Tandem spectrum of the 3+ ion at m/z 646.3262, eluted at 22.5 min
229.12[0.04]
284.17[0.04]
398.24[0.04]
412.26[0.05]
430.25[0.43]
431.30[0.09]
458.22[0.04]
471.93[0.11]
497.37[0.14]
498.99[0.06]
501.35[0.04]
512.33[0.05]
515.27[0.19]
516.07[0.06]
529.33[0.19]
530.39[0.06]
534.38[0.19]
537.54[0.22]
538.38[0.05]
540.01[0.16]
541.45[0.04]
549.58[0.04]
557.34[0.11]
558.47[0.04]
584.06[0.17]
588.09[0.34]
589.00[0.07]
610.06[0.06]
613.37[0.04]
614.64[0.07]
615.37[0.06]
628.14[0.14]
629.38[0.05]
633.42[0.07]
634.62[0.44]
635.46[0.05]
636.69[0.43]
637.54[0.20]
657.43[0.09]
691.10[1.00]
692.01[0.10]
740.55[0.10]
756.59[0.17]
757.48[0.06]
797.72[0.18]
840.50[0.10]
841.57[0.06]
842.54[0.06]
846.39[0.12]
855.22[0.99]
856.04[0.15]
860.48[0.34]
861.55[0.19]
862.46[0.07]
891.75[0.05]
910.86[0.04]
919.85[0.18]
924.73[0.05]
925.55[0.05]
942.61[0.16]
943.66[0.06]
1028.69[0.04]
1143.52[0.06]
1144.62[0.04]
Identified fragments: {"b2": 229.12, "a4": 430.25, "b4": 458.22, "y8^2": 498.99, "a5": 529.33, "y9^2": 534.38, "y4": 541.45, "b10^2": 549.58, "b5": 557.34, "b5 M+1": 558.47, "y10^2": 584.06, "y11^2": 634.62, "y12^2": 691.10, "y13^2": 740.55, "y14^2": 797.72, "y7": 840.50, "y7 M+1": 841.57, "y15-NH3^2 or y15-H2O^2": 846.39, "y15^2": 855.22, "b16^2": 891.75, "y16^2": 919.85}
Likeliest peptide: VEDNVLTVARPSDQKEH
Conf.: confident
Runners-up: none found
Mods: none | Formula: C81H133N25O30 | Share of listed intensity explained: 50% | Bonds covered: 12 of 16 | Taxon: Bacillus subtilis | Peptide ends: one end was not made by the enzyme | Order not fixed by the main ion series: P11-D13, Q14-E16

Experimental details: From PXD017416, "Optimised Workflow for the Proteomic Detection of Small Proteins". Organism of origin: Bacillus subtilis subsp. subtilis str. 168. Sample details: strain: 168 trp+; material: cells (intracellular proteins); extract: Arg-C digest; method: LTQ Orbitrap Elite, CID. Fragmentation: CID. MS2 resolution: low (0.5 m/z tolerance).